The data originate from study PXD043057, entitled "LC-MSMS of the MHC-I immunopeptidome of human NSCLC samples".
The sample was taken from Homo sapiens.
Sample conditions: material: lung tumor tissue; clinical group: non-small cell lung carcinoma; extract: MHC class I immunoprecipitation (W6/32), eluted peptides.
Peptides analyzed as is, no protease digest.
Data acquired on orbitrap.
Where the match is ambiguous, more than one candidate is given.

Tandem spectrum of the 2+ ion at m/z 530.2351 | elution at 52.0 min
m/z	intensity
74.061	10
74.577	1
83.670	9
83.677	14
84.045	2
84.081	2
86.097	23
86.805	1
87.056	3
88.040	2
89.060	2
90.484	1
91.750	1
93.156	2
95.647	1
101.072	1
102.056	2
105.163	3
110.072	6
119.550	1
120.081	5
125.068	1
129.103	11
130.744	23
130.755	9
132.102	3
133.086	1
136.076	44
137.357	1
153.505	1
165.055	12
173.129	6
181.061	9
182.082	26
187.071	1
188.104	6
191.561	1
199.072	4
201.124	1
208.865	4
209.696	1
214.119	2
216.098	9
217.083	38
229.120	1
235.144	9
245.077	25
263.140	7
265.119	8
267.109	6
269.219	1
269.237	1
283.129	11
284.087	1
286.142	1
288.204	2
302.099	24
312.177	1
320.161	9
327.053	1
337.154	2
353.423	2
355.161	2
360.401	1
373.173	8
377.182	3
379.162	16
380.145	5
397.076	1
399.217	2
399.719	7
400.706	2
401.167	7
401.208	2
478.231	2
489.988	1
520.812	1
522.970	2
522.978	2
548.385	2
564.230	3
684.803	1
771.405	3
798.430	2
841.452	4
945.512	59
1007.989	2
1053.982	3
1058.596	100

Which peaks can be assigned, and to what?
182.082 y(1) +Y, 283.129 y(2) +T, 245.077 b(2) +DE, 302.099 b(3) +G, 401.167 b(4) +V, 564.230 b(5) +Y, 265.119 y(2)-H2O, 379.162 y(3)-H2O, 380.145 y(3)-NH3, 478.231 y(4)-H2O, 284.087 b(3)-H2O, 88.040 a(1), 217.083 a(2), 373.173 a(4), 286.142 internal EGV, 320.161 internal GVY, 377.182 internal YVN, 74.061 imm. T, 84.045 imm. E-H2O, 87.056 imm. N, 102.056 imm. E, 136.076 imm. Y

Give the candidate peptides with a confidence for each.
DEGVYVNTY
Estimated probability: 0.99
Alternatives: nothing close

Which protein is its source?
TRAF2 and NCK-interacting protein kinase (TNIK, Q9UKE5), residues 1260 to 1268; the same sequence is also encoded elsewhere (other genes: 2).

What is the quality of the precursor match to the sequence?
The theoretical m/z is 530.2351, which gives an error of 0.0 ppm.